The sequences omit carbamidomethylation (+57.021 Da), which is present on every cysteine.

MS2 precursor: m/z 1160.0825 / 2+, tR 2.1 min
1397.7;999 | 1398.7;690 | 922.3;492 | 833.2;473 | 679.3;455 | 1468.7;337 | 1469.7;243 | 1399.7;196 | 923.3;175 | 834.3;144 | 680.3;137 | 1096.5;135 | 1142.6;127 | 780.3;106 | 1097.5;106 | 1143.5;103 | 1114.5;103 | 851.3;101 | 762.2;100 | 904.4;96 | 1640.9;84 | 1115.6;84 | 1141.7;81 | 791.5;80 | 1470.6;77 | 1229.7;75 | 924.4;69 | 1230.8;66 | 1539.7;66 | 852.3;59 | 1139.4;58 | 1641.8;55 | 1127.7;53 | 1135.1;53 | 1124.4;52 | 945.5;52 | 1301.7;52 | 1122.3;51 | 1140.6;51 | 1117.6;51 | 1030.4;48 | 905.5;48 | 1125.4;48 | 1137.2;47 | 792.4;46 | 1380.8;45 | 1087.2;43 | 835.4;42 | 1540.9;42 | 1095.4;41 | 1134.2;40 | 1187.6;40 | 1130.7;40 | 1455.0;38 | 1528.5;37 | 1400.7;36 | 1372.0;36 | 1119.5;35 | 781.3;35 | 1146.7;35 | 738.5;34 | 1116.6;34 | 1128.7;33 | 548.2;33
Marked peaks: 791.5 = y7 | 1114.5 = y10 | 1229.7 = y11 | 1397.7 = y13 | 1468.7 = y14 | 1539.7 = y15 | 1640.9 = y16 | 679.3 = b5 | 780.3 = b6 | 851.3 = b7 | 922.3 = b8 | 1096.5 = y10-H2O | 1380.8 = y13-NH3 | 548.2 = b4-H2O | 762.2 = b6-H2O | 833.2 = b7-H2O | 1187.6 = b11-H2O | 904.4 = b8-H2O or y8 | 680.3 = b5 iso1 | 781.3 = b6 iso1 | 792.4 = y7 iso1 | 852.3 = b7 iso1 | 923.3 = b8 iso1 | 1097.5 = y10-H2O iso1 | 1115.6 = y10 iso1 | 1230.8 = y11 iso1 | 1398.7 = y13 iso1 | 1469.7 = y14 iso1 | 1540.9 = y15 iso1 | 1641.8 = y16 iso1
Candidates, best first: {"[Formyl]-M[Oxidation]FENITAAPADPILGLADLFR": "tentative"}

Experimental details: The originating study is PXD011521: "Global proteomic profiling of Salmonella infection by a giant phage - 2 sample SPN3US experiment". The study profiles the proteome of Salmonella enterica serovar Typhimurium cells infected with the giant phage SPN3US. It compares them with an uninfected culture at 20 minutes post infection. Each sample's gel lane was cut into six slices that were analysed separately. Protein digestion was performed with trypsin. Run on LTQ Orbitrap Velos. Fragment tolerance: 0.5 m/z.